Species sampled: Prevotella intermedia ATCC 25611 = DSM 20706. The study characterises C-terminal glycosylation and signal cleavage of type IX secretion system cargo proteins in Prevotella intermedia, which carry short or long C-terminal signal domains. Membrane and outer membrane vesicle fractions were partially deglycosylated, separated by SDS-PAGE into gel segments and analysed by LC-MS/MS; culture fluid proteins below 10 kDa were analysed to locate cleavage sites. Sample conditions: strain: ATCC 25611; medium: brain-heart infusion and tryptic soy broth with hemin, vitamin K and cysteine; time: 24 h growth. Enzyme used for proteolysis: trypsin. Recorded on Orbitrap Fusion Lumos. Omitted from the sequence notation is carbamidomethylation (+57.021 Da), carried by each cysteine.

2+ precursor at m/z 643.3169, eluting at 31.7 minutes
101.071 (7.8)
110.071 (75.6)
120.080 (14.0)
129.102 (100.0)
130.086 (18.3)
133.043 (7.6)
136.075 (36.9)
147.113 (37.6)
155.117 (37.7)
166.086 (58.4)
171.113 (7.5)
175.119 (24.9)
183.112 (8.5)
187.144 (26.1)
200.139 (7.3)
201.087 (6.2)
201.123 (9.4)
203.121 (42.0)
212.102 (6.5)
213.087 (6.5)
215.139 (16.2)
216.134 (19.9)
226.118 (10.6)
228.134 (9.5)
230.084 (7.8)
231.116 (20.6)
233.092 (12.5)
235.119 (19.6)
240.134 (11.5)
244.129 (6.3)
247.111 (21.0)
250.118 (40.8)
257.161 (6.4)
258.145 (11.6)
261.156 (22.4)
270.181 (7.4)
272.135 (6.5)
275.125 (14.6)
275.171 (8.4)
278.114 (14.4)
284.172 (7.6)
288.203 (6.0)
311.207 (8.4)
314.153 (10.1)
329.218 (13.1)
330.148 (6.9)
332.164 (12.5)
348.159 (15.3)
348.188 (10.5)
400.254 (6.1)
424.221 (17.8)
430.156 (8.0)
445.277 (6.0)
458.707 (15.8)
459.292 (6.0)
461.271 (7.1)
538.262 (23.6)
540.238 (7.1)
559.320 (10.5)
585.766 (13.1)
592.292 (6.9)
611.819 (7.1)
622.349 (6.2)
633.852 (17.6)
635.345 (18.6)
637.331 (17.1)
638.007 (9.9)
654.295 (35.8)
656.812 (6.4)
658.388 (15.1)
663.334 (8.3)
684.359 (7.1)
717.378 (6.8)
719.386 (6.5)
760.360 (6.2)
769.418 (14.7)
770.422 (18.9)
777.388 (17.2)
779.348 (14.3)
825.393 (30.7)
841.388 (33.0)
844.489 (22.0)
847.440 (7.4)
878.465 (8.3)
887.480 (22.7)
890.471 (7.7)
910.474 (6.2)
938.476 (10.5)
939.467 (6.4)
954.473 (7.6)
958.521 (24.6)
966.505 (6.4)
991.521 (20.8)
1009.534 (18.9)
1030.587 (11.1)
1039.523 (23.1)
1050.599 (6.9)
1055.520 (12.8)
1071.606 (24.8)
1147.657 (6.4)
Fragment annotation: 147.113 = y1, 261.156 = y2, 424.221 = y3, 538.262 = y4, 637.331 = y5, 825.393 = y7, 938.476 = y8, 1039.523 = y9, 247.111 = b2, 348.159 = b3, 129.102 = y1-H2O, 130.086 = y1-NH3, 244.129 = y2-NH3, 183.112 = b2-CH4SO, 330.148 = b3-H2O, 136.075 = imm(Y)
Suggested sequence: VM(ox)TLGMVNYNK (prob. 0.70); or VMTLGM(ox)VNYNK (prob. 0.25)
Observed mass: 1284.619 Da